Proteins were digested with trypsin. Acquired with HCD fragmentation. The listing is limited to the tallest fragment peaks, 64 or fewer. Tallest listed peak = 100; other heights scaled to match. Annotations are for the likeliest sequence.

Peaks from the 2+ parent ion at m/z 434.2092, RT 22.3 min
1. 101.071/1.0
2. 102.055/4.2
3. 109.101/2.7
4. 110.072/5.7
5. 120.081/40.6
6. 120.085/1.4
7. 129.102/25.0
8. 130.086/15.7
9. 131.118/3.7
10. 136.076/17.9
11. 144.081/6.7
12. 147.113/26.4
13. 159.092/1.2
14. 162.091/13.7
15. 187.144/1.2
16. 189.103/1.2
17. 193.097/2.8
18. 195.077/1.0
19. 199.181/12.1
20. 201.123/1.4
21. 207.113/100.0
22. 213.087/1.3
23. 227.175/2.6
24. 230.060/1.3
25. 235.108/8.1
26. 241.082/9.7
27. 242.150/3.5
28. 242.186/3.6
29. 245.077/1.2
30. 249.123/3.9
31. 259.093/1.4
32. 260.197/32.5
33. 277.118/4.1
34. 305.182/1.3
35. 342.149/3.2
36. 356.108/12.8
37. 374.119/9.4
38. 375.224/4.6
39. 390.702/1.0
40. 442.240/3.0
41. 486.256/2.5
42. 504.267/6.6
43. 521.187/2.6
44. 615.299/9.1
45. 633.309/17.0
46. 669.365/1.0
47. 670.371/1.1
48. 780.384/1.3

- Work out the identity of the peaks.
  147.113 → y1
260.197 → y2
375.224 → y3
504.267 → y4
633.309 → y5
780.384 → y6
235.108 → b2
129.102 → y1-H2O
130.086 → y1-NH3
242.186 → y2-H2O
486.256 → y4-H2O
615.299 → y5-H2O
207.113 → a2
241.082 → internal-EE-H2O
245.077 → internal-ED
249.123 → internal-FE-CO
259.093 → internal-EE
277.118 → internal-FE
356.108 → internal-EED-H2O
374.119 → internal-EED
521.187 → internal-FEED
102.055 → E immonium
120.081 → F immonium

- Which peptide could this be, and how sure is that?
  SFEEDLK (99%)

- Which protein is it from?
  Endoribonuclease Dicer (Dicer1, Q8R418), residues 571 to 577.

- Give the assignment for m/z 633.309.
  m/z: 633.309 | Ion: y5 | Description: the last 5 residues (EEDLK), charge 1+

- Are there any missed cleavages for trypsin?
  Count: 0.